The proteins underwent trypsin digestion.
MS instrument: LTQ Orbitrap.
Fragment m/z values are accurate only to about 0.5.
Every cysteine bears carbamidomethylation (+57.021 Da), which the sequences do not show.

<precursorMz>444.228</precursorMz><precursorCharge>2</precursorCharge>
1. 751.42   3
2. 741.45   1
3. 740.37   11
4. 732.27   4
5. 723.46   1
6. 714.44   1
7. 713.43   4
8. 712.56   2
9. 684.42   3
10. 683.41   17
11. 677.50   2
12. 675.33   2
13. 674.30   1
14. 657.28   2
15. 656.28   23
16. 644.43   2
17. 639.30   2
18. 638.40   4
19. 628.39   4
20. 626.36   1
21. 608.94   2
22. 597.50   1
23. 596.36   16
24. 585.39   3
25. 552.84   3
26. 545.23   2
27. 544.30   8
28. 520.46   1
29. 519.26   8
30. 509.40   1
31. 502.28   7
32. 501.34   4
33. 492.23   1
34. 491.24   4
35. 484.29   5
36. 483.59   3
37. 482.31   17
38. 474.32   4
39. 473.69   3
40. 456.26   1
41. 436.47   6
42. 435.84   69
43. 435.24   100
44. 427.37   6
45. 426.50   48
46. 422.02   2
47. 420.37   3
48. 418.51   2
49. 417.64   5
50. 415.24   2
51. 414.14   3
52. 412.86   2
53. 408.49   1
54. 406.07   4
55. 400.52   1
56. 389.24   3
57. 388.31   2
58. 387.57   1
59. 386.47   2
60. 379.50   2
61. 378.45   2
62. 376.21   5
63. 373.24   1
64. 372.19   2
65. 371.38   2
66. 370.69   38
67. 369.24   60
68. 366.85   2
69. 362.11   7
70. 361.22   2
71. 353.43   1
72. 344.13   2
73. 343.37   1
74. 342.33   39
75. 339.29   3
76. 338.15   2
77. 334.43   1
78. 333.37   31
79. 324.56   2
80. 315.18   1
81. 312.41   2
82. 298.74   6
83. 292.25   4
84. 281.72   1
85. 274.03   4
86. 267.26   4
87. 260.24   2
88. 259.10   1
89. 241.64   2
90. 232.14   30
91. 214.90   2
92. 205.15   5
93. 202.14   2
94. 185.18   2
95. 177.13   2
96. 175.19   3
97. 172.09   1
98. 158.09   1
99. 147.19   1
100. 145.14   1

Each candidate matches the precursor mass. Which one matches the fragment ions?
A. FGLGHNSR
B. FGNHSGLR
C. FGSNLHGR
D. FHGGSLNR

C
Ion matches (b and y): 9 for A, 8 for B, 17 for C and 6 for D.

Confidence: almost certain
Peak identities:
| m/z | ion |
|---|---|
| 175.19 | y1 +R |
| 232.14 | y2 +G |
| 369.24 | y3 +H |
| 482.31 | y4 +L |
| 596.36 | y5 +N |
| 683.41 | y6 +S |
| 342.33 | y6^2+ |
| 740.37 | y7 +G |
| 370.69 | y7^2+ |
| 205.15 | b2 +FG |
| 292.25 | b3 +S |
| 519.26 | b5 +NL |
| 656.28 | b6 +H |
| 713.43 | b7 +G |
| 333.37 | y6-18^2+ |
| 389.24 | b4-17 |
| 501.34 | b5-18 |
| 502.28 | b5-17 |
| 638.40 | b6-18 |
| 491.24 | a5 |
| 435.24 | prec-18^2+ |
| 520.46 | b5 isotope |
| 597.50 | y5 isotope |
| 657.28 | b6 isotope |
| 684.42 | y6 isotope |
| 714.44 | b7 isotope |
| 741.45 | y7 isotope |